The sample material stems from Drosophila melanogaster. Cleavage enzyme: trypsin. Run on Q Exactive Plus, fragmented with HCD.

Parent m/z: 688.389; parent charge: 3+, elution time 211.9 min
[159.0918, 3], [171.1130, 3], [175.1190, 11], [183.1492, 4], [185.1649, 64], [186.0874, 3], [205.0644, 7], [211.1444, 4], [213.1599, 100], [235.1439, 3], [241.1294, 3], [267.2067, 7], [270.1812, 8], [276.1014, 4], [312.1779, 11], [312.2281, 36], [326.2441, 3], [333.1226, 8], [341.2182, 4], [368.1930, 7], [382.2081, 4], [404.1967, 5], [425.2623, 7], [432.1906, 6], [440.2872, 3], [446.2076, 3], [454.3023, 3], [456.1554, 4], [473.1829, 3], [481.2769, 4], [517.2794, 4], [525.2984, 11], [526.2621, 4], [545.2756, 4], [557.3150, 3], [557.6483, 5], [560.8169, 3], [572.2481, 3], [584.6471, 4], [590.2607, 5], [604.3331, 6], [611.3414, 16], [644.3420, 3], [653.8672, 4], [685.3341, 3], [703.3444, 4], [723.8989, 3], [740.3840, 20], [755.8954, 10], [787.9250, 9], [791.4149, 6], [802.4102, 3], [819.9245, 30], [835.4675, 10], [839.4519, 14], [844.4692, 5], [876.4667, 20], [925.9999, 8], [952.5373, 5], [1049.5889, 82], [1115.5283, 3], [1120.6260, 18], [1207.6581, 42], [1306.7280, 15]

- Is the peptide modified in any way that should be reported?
  Yes, the peptide has oxidation on M8.

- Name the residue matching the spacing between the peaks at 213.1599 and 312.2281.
  For a gap of 99.0682, the match is valine (V), with residue mass 99.0684.

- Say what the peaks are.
  175.1190 y1 +R, 312.1779 y2 +H, 425.2623 y3 +L, 611.3414 y4 +W, 740.3840 y5 +E, 839.4519 y6 +V, 952.5373 y7 +L, 1049.5889 y8 +P, 525.2984 y8++, 1120.6260 y9 +A, 560.8169 y9++, 1207.6581 y10 +S, 604.3331 y10++, 1306.7280 y11 +V, 653.8672 y11++, 755.8954 y13++ +GM(+15.99), 791.4149 y14++ +A, 819.9245 y15++ +G, 876.4667 y16++ +L, 584.6471 y16+++, 925.9999 y17++ +V, 213.1599 b2 +VL, 312.2281 b3 +V, 723.8989 y13-CH4SO++, 787.9250 y15-CH4SO++, 844.4692 y16-CH4SO++, 185.1649 a2, 171.1130 internal LG, 183.1492 internal PL-CO, 186.0874 internal GAG, 205.0644 internal GM(+15.99), 211.1444 internal PL, 270.1812 internal VLG, 276.1014 internal AGM(+15.99), 326.2441 internal LVL, 333.1226 internal GAGM(+15.99), 341.2182 internal VLGA, 159.0918 imm. W

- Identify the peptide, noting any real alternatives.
  VLVLGAGM(+15.99)VSAPLVEWLHR
Posterior probability: 0.99